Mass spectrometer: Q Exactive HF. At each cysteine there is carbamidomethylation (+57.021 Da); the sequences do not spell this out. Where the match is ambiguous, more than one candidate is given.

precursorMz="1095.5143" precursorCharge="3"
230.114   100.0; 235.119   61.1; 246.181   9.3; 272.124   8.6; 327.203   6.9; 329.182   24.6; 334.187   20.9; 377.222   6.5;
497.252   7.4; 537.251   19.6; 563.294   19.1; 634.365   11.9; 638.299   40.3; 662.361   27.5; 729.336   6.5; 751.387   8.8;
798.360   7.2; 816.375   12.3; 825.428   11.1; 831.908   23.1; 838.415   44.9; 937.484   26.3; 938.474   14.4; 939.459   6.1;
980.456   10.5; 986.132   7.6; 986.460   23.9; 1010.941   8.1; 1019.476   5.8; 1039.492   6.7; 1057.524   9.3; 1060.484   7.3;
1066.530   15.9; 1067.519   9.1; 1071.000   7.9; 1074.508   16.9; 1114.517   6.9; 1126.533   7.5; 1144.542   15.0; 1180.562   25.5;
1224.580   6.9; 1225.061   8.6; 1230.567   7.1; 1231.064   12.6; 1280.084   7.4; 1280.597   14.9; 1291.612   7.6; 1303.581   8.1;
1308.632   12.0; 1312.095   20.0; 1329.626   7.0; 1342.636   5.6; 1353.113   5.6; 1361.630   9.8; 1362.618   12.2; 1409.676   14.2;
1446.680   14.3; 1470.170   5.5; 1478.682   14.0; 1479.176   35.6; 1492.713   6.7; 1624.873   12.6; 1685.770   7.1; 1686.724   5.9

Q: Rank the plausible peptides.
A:
* TQVPHVYTMSPTKEEM[Oxidation]TQNEVSITCMVK, 99%

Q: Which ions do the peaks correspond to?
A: 230.11 b2; 235.12 internal-PH; 246.18 y2; 327.20 internal-PTK; 329.18 b3; 334.19 internal-VPH; 377.22 y3; 497.25 internal-PHVY; 537.25 y4; 563.29 b5; 634.37 a6; 638.30 y5; 662.36 b6; 729.34 internal-PHVYTM; 751.39 y6; 825.43 b7; 838.42 y7; 937.48 y8; 938.47 y8 iso1; 980.46 b17-NH3(2+); 986.13 y25(3+); 986.46 y25(3+) iso1; 1039.49 b9-H2O; 1057.52 b9; 1066.53 y9; 1067.52 y9 iso1; 1071.00 y18(2+); 1114.52 y19(2+); 1126.53 b10-H2O; 1144.54 b10; 1180.56 y10; 1224.58 b11-NH3; 1230.57 y21(2+); 1231.06 y21(2+) iso1; 1280.08 y22-CH4SO(2+); 1280.60 y22-CH4SO(2+) iso1; 1291.61 y11-NH3; 1303.58 y22-NH3(2+); 1308.63 y11; 1312.10 y22(2+); 1329.63 y23-CH4SO(2+); 1342.64 b12; 1353.11 y23-NH3(2+); 1361.63 y23(2+); 1409.68 y12; 1446.68 y25-CH4SO(2+); 1470.17 y25-NH3(2+); 1478.68 y25(2+); 1479.18 y25(2+) iso1; 1492.71 y13-CH4SO; 1685.77 y14